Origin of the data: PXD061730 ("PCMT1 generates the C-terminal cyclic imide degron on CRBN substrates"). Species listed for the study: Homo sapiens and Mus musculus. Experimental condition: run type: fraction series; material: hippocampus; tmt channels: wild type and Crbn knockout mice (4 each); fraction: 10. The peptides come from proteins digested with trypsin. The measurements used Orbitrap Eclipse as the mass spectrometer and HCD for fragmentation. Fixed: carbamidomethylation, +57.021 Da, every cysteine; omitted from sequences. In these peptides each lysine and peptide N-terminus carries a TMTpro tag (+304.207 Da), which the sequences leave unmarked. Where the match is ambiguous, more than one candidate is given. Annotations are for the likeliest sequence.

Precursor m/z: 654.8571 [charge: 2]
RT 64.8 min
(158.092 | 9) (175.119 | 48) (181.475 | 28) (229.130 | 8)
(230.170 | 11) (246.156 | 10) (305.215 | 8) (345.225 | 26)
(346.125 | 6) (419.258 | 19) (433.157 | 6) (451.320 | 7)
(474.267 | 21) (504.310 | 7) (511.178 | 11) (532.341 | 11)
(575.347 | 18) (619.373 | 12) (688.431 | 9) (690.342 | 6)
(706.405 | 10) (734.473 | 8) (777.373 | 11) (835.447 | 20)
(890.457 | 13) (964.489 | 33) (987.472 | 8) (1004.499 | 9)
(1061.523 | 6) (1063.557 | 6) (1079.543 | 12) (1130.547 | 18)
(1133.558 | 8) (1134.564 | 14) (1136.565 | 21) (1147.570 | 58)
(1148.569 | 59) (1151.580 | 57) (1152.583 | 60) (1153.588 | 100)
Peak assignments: 158.092 = y1-NH3 | 175.119 = y1 | 229.130 = y2-NH3 | 246.156 = y2 | 305.215 = whole tag | 345.225 = y3 | 346.125 = SEE internal | 419.258 = b1 | 433.157 = SSEE internal | 474.267 = y4 | 532.341 = b2 | 619.373 = b3 | 690.342 = y6 | 706.405 = b4 | 777.373 = y7 | 835.447 = b5 | 890.457 = y8 | 964.489 = b6 | 1063.557 = b7
Proposed sequence: NLSSEEVAR
How sure: 0.99
Other candidates: none
Modified residues: only the fixed ones | Precursor mass error: -0.7 ppm | Bonds covered: 8 of 8 | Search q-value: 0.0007 | Precursor neutral mass: 1307.700 Da